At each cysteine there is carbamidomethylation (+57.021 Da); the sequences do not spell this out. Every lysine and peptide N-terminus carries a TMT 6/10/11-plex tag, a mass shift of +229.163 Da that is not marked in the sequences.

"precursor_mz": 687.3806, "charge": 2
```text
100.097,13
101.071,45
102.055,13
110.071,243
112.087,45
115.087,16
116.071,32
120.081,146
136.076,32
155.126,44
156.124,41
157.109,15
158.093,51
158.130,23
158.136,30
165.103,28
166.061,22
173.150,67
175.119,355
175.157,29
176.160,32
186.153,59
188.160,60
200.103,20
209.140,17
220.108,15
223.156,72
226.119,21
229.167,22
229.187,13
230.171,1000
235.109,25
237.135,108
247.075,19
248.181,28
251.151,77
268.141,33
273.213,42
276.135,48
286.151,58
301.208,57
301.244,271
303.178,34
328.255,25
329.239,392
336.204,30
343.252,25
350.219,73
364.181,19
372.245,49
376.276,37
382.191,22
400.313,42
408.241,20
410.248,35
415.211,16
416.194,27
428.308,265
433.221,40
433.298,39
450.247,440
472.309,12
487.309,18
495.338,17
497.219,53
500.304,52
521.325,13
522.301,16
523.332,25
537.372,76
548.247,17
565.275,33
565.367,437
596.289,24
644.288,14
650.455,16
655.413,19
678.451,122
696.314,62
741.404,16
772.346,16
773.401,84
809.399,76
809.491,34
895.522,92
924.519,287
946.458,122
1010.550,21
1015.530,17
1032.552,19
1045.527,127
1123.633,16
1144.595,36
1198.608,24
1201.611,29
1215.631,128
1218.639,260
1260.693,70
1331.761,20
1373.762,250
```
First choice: VVHIMDFQR
ID confidence: firm
PTMs: only the fixed ones
Chemical formula: C59[13C]4H101N16[15N]O15S
Calculated monoisotopic mass: 1372.7488 Da
Mass error: -1.6 ppm
Explained intensity: 72%
Bonds covered: 8 of 8
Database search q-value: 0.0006
Source protein: Matrin-3 (MATR3, P43243)
Organism: Homo sapiens
Precursor neutral mass: 1372.747 Da
Order not fixed by the main ion series: none
Marked peaks: 101.071 = imm Q, 110.071 = imm H, 112.087 = imm R-NH3, 120.081 = imm F, 157.109 = y_1-H2O, 158.093 = y_1-NH3, 175.119 = y_1, 209.140 = int. VH-CO, 223.156 = int. HI-CO, 230.171 = cleaved tag, 237.135 = int. VH, 247.075 = int. MD, 251.151 = int. HI, 276.135 = int. FQ, 286.151 = y_2-NH3, 301.244 = a_1, 303.178 = y_2, 329.239 = b_1, 350.219 = int. VHI, 382.191 = int. HIM, 400.313 = a_2, 428.308 = b_2, 433.221 = y_3-NH3, 450.247 = y_3, 497.219 = int. HIMD, 537.372 = a_3, 548.247 = y_4-NH3, 565.275 = y_4, 565.367 = b_3, 650.455 = a_4, 678.451 = b_4, 696.314 = y_5, 809.399 = y_6, 809.491 = b_5, 924.519 = b_6, 946.458 = y_7, 1045.527 = y_8, 1373.762 = precursor

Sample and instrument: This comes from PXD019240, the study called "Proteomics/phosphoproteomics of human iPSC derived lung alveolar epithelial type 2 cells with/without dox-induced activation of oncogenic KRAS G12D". The analysed material came from Homo sapiens. Conditions of this sample: strain: iPSC line with NKX2-1 GFP and SFTPC tdTomato reporters; material: iPSC-derived alveolar epithelial type 2 cells; genotype: doxycycline-inducible KRAS G12D in AAVS1; extract: whole proteome; tmt mix: doxycycline vs vehicle. Enzymatic digestion was performed using trypsin. Instrument: Q Exactive HF-X. Fragment m/z values are singly charged equivalents where a charge could be assigned, and as recorded otherwise.